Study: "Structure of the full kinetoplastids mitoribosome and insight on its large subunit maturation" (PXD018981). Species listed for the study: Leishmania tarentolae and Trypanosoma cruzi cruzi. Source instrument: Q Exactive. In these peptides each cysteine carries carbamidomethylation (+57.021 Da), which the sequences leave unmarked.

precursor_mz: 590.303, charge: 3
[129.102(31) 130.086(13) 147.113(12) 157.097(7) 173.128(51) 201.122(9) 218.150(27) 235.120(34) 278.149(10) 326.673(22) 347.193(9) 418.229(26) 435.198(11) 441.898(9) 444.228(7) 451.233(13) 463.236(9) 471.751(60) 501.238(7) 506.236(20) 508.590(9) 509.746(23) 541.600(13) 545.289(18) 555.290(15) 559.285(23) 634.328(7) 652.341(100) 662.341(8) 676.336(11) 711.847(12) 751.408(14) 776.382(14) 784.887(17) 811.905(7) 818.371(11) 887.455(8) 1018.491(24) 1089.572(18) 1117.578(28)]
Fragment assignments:
147.113 → y1 +K
218.150 → y2 +A
347.193 → y3 +E
418.229 → y4 +A
555.290 → y5 +H
278.149 → y5²⁺
652.341 → y6 +P
326.673 → y6²⁺
751.408 → y7 +V
784.887 → y14²⁺
201.122 → b2 +SL
887.455 → b8
444.228 → b8²⁺
1018.491 → b9 +M
509.746 → b9²⁺
1117.578 → b10 +V
559.285 → b10²⁺
676.336 → b12²⁺ +PH
711.847 → b13²⁺ +A
776.382 → b14²⁺ +E
811.905 → b15²⁺ +A
129.102 → y1-H2O
130.086 → y1-NH3
634.328 → y6-H2O
501.238 → b9-NH3²⁺
173.128 → a2
1089.572 → a10
235.120 → int PH
435.198 → int PHAE
506.236 → int PHAEA
Peptide: SLKRGQCGMVPHAEAK
Probability: 0.99
PTMs: only the fixed ones | Chemical formula: C73H125N25O22S2 | Calculated mass: 1767.8872 Da | Intensity explained: 79% | Observed mass: 1767.887 Da | Stretches of unproven order: S1-L2, K3-G8